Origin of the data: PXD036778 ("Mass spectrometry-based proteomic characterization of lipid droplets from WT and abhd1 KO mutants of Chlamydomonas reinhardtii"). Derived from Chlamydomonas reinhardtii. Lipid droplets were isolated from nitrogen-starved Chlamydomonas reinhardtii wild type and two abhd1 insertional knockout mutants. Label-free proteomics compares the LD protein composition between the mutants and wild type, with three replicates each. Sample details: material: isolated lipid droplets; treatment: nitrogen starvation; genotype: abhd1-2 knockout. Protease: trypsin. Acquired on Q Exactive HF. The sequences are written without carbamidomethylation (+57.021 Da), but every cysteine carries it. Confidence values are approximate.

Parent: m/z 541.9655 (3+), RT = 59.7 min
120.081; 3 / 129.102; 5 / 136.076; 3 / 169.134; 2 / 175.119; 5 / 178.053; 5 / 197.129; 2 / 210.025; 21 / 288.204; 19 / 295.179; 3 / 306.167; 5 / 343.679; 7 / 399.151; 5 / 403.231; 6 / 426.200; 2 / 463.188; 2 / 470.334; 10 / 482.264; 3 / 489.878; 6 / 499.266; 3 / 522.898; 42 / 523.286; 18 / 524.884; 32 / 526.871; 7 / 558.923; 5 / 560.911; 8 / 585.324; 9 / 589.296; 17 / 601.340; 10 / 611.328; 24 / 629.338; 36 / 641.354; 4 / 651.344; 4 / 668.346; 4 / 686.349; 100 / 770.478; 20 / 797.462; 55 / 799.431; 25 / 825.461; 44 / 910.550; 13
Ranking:
1) RTVNGTPVLPADDLR	99%
Mods: none
Calculated mass: 1622.8740 Da
Mass error: +0.4 ppm
Explained intensity: 61%
Bond coverage: 7 of 14
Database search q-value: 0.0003
Protein match: Uncharacterized protein (CHLRE_16g685400v5, A8ISA5)
Location: 247-261
Taxon: Chlamydomonas reinhardtii
Residues whose order the peaks leave open: R1-T6, P7-V8, A11-D12
Fragment ions:
ion	m/z
PV-CO internal	169.13
y1	175.12
PV internal	197.13
y2	288.20
b6-H2O^2	306.17
y6^2	343.68
PADD internal	399.15
y3	403.23
y5	589.30
a6	601.34
b12^2	611.33
b6	629.34
y6	686.35
a8	797.46
y7	799.43
b8	825.46